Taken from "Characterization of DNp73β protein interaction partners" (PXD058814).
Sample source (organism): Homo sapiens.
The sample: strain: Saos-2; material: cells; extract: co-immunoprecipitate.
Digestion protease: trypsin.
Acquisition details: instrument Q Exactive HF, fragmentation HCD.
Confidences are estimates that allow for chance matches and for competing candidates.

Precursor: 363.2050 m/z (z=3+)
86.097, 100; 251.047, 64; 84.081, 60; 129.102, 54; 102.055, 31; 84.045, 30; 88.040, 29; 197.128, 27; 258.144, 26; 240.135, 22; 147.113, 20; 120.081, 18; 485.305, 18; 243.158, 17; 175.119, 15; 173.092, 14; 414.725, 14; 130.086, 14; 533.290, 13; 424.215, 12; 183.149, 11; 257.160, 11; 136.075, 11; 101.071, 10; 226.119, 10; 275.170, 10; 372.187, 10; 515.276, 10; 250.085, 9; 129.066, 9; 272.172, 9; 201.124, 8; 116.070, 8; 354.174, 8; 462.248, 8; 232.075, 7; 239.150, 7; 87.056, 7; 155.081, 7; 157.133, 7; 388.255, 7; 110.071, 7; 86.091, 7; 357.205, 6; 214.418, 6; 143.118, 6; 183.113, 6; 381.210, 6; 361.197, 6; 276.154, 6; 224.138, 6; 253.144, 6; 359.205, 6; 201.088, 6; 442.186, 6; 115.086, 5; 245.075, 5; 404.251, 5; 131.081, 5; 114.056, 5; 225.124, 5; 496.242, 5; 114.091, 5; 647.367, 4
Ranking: {"QLEALEKEK": "near certain"}
Elemental formula: C47H82N12O17
Calculated monoisotopic mass: 1086.5921 Da
Share of listed intensity explained: 48%
Bonds covered: 5 of 8
Order taken from the database: Q1-E3, A4-L5
Fragment annotation:
86.097	L/I immonium
84.081	K-NH3 immonium
129.102	y1-H2O
102.055	E immonium
84.045	E-H2O immonium
258.144	y2-H2O
147.113	y1
414.725	y7-H2O²⁺
130.086	y1-NH3
533.290	y4
424.215	b4-H2O
101.071	a1
515.276	y4-H2O
462.248	b8-H2O²⁺
357.205	p-H2O³⁺
276.154	y2
224.138	b2-H2O
359.205	y6²⁺
404.251	y3
225.124	b2-NH3